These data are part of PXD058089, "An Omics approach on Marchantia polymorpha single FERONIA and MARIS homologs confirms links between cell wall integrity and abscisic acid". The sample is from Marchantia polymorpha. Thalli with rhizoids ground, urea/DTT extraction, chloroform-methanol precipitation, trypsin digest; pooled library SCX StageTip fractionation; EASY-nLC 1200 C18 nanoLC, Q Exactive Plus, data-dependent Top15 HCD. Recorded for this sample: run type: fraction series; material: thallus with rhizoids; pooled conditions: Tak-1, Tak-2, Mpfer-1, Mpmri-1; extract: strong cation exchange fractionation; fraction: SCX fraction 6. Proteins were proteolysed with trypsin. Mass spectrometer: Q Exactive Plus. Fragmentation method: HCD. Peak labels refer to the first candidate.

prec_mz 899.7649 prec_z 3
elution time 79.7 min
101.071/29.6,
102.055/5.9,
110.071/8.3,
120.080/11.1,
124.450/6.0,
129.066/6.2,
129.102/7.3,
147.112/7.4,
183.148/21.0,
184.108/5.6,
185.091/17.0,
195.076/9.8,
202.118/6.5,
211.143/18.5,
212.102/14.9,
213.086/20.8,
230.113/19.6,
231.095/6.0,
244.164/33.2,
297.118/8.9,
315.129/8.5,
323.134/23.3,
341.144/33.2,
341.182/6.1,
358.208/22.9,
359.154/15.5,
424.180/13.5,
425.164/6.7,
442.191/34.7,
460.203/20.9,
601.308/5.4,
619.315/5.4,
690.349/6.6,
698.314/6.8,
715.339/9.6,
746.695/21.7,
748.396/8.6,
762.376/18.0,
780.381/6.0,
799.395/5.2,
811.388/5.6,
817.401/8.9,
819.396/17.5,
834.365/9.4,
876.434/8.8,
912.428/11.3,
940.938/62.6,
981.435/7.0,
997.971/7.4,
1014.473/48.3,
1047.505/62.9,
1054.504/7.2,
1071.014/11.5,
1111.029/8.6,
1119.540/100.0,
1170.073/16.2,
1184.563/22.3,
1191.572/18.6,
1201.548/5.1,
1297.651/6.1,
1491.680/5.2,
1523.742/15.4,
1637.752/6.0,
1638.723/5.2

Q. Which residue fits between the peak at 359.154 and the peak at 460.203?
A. The residue mass of threonine (T) is 101.048, which matches the gap of 101.049.

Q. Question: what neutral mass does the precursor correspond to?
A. First m/z − 1.00728, then × 3: 2696.273 Da.

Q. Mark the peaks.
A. {"101.071": "imm Q", "102.055": "a1", "110.071": "imm H", "120.080": "imm F", "129.102": "y1-H2O", "147.112": "y1", "183.148": "internal-PL-CO", "184.108": "internal-NP-CO", "185.091": "internal-PS", "202.118": "internal-TQ-CO", "211.143": "internal-PL", "212.102": "internal-NP", "213.086": "b2-H2O", "230.113": "internal-TQ", "231.095": "b2", "244.164": "y2", "341.144": "b3-H2O", "341.182": "y3-NH3", "358.208": "y3", "359.154": "b3", "442.191": "b4-H2O", "460.203": "b4", "748.396": "y7", "762.376": "y14²⁺", "780.381": "y22³⁺", "799.395": "b7-H2O", "817.401": "b7", "819.396": "y15²⁺", "912.428": "y17²⁺", "940.938": "y18²⁺", "1014.473": "y19²⁺", "1047.505": "y10", "1071.014": "y20²⁺", "1111.029": "y21-NH3²⁺", "1119.540": "y21²⁺", "1170.073": "y22²⁺", "1184.563": "y11", "1297.651": "y12", "1523.742": "y14"}

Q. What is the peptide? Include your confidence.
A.
#1 ETQTPLFGGENPELHPSDFSGVNPK: 99%